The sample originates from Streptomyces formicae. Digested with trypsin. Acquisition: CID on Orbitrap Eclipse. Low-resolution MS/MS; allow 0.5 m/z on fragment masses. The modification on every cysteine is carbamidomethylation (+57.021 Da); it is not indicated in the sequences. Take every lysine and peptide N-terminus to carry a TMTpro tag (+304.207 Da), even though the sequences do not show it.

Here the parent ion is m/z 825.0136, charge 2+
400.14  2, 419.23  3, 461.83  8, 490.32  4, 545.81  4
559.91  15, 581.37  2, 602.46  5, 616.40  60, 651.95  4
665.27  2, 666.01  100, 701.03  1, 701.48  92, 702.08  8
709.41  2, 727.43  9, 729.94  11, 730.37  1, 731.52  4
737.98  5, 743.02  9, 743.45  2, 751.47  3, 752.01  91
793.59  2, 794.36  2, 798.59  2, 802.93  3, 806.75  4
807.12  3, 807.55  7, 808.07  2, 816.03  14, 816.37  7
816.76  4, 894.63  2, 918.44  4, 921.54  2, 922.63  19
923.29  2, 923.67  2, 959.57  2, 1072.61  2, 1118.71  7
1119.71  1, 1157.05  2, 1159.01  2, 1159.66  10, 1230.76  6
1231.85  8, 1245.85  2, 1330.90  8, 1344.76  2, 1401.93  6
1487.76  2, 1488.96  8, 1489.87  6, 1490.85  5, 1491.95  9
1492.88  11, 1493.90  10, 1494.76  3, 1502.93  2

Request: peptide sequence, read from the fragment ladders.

Given a precursor m/z of 825.0136 and a charge of 2+, the neutral mass equals 1648.013 Da.

y ladder from the C-terminus, baseline water + proton = 19.018:
y? 727.43: +708.41 = an open gap
y? 1159.66: +432.23 = K(+304.21)
y? 1230.76: +71.10 = A
Mass difference, last y ion to MH+: 418.26 = N with the terminal +304.21

Take a proton (1.007) as the start and read the b series from the N-terminus:
b1 419.23: +418.22 = N with the terminal +304.21
b2 490.32: +71.09 = A
b3 922.63: +432.31 = K(+304.21)
b5 1118.71: +196.08 = maybe P + V; order not shown
b6 1231.85: +113.14 = L/I
b7 1330.90: +99.05 = V
b8 1401.93: +71.03 = A
b9 1502.93: +101.00 = T
From the end of the b ladder to the whole peptide (MH+, less water): 128.08 = Q

Together the steps give NAK{196.08}LVATQ, with each open stretch written as its mass. Each L may be isoleucine.

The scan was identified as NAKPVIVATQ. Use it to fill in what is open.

Gap 196.08 -> PV (196.121)
Total: 1648.017 Da calculated, 1648.013 Da from the precursor.

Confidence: 99%
Marked peaks: 419.23 -> b(1), 490.32 -> b(2), 559.91 -> b(5)^2, 666.01 -> b(7)^2, 701.48 -> b(8)^2, 727.43 -> y(7), 743.02 -> b(9)-H2O^2, 752.01 -> b(9)^2, 816.03 -> precursor-H2O^2, 894.63 -> a(3), 922.63 -> b(3), 1118.71 -> b(5), 1119.71 -> b(5) M+1, 1159.66 -> y(8), 1230.76 -> y(9), 1231.85 -> b(6), 1330.90 -> b(7), 1401.93 -> b(8), 1502.93 -> b(9)